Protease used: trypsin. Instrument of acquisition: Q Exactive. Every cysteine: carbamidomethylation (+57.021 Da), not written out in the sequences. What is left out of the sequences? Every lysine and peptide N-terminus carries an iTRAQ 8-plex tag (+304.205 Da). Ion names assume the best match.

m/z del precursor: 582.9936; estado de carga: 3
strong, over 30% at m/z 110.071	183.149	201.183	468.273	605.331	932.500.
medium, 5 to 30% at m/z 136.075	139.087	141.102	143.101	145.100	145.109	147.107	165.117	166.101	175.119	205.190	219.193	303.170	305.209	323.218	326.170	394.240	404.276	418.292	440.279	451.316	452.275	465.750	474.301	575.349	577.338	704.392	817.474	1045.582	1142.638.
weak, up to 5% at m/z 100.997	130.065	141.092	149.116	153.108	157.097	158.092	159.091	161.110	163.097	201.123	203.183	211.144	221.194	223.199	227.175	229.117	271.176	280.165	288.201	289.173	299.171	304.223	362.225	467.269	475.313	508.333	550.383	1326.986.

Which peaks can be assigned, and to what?
175.119 y1; 288.201 y2; 474.301 y4; 575.349 y5; 704.392 y6; 817.474 y7; 932.500 y8; 1045.582 y9; 1142.638 y10; 468.273 b1; 605.331 b2; 303.170 b2++; 465.750 b5++; 158.092 y1-NH3; 271.176 y2-NH3; 440.279 a1; 577.338 a2; 183.149 int PI-CO; 201.123 int ID-CO; 211.144 int PI; 229.117 int ID; 326.170 int PID; 110.071 immonium H; 136.075 immonium Y; 305.209 intact tag

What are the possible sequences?
YHPIDIETSVIR
How sure: confident

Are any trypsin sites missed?
No missed sites.

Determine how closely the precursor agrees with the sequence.
By calculation the m/z is 582.9946, which means an error of -1.7 ppm.

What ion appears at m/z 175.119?
Ion: y1. m/z: 175.119. Corresponds to the last residue (R), charge 1+.

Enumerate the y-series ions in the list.
y1, y2, y4, y5, y6, y7, y8, y9 and y10.